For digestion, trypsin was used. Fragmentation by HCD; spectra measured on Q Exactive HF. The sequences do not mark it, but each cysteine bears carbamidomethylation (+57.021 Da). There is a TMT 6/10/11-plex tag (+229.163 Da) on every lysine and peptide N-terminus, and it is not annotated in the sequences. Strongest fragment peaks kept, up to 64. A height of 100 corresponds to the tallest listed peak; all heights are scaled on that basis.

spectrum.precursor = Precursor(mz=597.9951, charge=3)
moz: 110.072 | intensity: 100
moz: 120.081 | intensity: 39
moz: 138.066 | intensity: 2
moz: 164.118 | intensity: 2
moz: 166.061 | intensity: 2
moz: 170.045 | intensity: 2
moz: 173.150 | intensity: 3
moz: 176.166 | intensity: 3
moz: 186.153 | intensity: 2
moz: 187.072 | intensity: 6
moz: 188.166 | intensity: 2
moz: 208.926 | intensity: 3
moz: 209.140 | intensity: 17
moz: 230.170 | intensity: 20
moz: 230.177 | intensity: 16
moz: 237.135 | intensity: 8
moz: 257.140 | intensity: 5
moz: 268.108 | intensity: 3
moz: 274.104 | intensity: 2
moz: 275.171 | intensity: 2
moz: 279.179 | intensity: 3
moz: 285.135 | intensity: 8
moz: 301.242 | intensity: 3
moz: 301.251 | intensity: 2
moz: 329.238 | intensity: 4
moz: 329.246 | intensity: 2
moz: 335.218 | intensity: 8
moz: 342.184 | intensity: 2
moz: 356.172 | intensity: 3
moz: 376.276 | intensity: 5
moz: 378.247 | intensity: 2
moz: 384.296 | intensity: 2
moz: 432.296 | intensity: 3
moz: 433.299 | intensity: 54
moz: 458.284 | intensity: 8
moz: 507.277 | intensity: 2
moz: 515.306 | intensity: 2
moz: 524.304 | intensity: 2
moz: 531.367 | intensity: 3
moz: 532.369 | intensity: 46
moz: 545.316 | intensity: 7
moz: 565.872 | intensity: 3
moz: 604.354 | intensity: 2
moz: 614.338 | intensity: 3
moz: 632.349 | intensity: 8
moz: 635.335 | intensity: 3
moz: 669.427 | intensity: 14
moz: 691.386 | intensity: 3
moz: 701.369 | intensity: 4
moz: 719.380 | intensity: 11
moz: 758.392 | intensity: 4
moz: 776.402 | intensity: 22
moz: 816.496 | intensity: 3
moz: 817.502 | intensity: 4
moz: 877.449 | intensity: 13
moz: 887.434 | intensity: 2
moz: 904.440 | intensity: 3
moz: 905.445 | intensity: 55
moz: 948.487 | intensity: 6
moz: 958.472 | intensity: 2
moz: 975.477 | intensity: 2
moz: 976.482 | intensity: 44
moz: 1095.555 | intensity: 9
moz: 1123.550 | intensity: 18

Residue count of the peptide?
It contains 13 residues.

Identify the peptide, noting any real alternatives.
VESSSGEAFHVGK
Confidence in the match: 99%

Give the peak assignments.
- 110.07: imm H
- 120.08: imm F
- 187.07: int(GE)
- 209.14: int(HV-CO)
- 230.17: whole tag
- 237.14: int(HV)
- 257.14: int(FH-CO)
- 274.10: int(SGE)
- 285.14: int(FH)
- 301.24: a1
- 329.24: b1
- 335.22: y4(2+)
- 356.17: int(AFH)
- 376.28: y1
- 433.30: y2
- 458.28: b2
- 532.37: y3
- 545.32: b3
- 604.35: a4
- 614.34: b4-H2O
- 632.35: b4
- 669.43: y4
- 691.39: a5
- 701.37: b5-H2O
- 719.38: b5
- 758.39: b6-H2O
- 776.40: b6
- 816.50: y5
- 877.45: a7
- 887.43: b7-H2O
- 905.45: b7
- 948.49: a8
- 958.47: b8-H2O
- 976.48: b8
- 1095.56: a9
- 1123.55: b9

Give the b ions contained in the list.
b1, b2, b3, b4, b5, b6, b7, b8 and b9.